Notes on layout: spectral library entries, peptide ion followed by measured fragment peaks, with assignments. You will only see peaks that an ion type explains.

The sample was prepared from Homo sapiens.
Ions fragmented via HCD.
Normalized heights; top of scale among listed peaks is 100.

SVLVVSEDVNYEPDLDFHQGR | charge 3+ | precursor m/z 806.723
pk 159.113 49 = a2
pk 185.165 22 = internal VL-CO
pk 187.107 63 = b2
pk 213.159 20 = internal VL
pk 232.140 7 = y2
pk 268.165 7 = internal VVS-H2O
pk 278.113 5 = internal NY
pk 282.181 7 = b3-H2O
pk 286.175 5 = internal VVS
pk 300.191 100 = b3
pk 312.227 6 = internal VLV
pk 332.108 6 = internal SED
pk 360.198 11 = y3
pk 371.264 18 = a4
pk 381.249 18 = b4-H2O
pk 399.259 46 = b4
pk 407.156 5 = internal NYE
pk 431.178 7 = internal VSED
pk 470.335 4 = a5
pk 480.316 8 = b5-H2O
pk 497.258 10 = y4
pk 498.329 9 = b5
pk 542.762 6 = y9^2+
pk 585.364 3 = b6
pk 644.325 19 = y5
pk 745.833 6 = y12^2+
pk 759.350 8 = y6
pk 795.369 4 = y13^2+
pk 852.886 5 = y14^2+
pk 872.435 11 = y7
pk 917.407 4 = y15^2+
pk 917.908 5 = y15^2+ isotope
pk 952.413 3 = y16-NH3^2+
pk 960.919 22 = y16^2+
pk 1001.949 3 = y17-NH3^2+
pk 1010.455 22 = y17^2+
pk 1059.983 7 = y18^2+
pk 1084.515 61 = y9
pk 1116.530 5 = y19^2+
pk 1195.554 3 = y10-H2O
pk 1213.559 14 = y10
pk 1376.626 4 = y11
pk 1490.666 5 = y12
How sure: 99%

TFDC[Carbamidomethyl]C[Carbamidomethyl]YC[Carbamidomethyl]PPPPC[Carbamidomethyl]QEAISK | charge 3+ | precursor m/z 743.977
pk 101.072 14 = Q immonium
pk 120.081 27 = F immonium
pk 129.103 26 = y1-H2O
pk 130.086 14 = y1-NH3
pk 133.044 47 = C(cam) immonium
pk 136.076 94 = Y immonium
pk 147.113 27 = y1
pk 201.124 17 = y4-NH3^2+
pk 221.129 32 = a2
pk 234.147 23 = y2
pk 515.258 55 = y9^2+
pk 563.785 55 = y10^2+
pk 612.312 100 = y11^2+
pk 684.203 21 = b5
pk 835.393 12 = y7
pk 847.273 20 = b6
pk 932.452 61 = y8
pk 1007.306 33 = b7
pk 1029.506 89 = y9
pk 1126.562 41 = y10
pk 1223.617 27 = y11
How sure: 99%